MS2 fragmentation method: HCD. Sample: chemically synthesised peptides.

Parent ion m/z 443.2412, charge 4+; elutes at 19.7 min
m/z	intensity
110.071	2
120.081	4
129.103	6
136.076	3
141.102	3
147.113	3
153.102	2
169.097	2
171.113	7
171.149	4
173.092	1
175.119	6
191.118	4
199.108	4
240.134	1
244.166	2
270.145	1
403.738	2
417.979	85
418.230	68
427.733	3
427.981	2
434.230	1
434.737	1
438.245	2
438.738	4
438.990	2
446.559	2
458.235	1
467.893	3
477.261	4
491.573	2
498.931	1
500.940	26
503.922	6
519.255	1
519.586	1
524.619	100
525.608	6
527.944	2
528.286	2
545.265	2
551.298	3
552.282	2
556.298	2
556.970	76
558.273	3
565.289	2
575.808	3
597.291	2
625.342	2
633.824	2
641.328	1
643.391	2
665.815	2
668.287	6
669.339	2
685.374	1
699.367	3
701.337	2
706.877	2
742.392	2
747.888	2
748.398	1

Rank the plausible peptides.
TPAAYVGRRPGVSGPER 95%

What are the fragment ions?
immonium Y = 136.076, internal PA-CO = 141.102, internal PA = 169.097, a2 = 171.113, y1 = 175.119, b2 = 199.108, internal PAA = 240.134, b3 = 270.145, y16++++ = 417.979, y16++++ 13C = 418.230, b13+++ = 438.245, prec-H2O++++ = 438.738, prec-H2O++++ 13C = 438.990, y4 = 458.235, y13+++ = 477.261, y14+++ = 500.940, y15+++ = 524.619, y5 = 545.265, y16+++ = 556.970, y11-NH3++ = 575.808, y12-NH3++ = 625.342, b14++ = 685.374, y13-NH3++ = 706.877, y14-NH3++ = 742.392